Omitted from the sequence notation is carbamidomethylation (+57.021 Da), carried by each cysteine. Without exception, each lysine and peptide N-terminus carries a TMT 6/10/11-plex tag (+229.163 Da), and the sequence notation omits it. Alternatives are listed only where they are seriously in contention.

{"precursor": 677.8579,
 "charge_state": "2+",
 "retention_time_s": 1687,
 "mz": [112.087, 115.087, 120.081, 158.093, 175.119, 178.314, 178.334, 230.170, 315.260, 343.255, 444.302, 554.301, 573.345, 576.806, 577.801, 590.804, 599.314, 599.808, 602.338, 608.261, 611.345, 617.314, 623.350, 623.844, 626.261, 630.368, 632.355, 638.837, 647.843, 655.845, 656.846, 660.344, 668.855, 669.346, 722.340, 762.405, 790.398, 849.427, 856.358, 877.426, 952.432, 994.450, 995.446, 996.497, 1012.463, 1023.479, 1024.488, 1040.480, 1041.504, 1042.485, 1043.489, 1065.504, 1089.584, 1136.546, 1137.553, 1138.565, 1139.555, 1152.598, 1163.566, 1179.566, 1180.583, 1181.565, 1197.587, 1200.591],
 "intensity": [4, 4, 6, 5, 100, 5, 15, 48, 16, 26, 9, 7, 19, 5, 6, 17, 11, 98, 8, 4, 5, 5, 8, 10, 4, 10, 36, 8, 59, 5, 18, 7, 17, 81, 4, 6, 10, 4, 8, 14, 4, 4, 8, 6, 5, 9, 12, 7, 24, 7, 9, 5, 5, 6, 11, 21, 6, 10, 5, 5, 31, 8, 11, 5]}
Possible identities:
* LTEGCSFRR	99%
PTMs: only the fixed ones | Elemental formula: C54[13C]4H96N17[15N]O17S | Explained intensity: 43% | Cleavages seen: 7 of 8 | Order not fixed by the main ion series: F7-R8
Peak identities: 175.12 y1; 1012.46 y8; 343.26 b1; 444.30 b2; 573.35 b3; 630.37 b4; 790.40 b5; 877.43 b6; 590.80 b8++; 158.09 y1-NH3; 994.45 y8-H2O; 995.45 y8-NH3; 1163.57 b8-NH3; 315.26 a1; 762.41 a5; 668.86 p-H2O++; 669.35 p-NH3++; 112.09 R-NH3 immonium; 120.08 F immonium; 230.17 tag ion

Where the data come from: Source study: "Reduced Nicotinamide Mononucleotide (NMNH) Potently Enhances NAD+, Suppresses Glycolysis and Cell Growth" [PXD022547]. Species sampled: Homo sapiens. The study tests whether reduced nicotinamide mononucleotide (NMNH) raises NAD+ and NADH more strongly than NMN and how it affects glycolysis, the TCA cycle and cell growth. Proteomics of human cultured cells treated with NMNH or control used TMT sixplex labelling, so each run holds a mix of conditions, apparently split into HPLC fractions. Sample conditions: material: cultured cells. Proteins were proteolysed with trypsin. Acquisition: HCD on Orbitrap Fusion Lumos.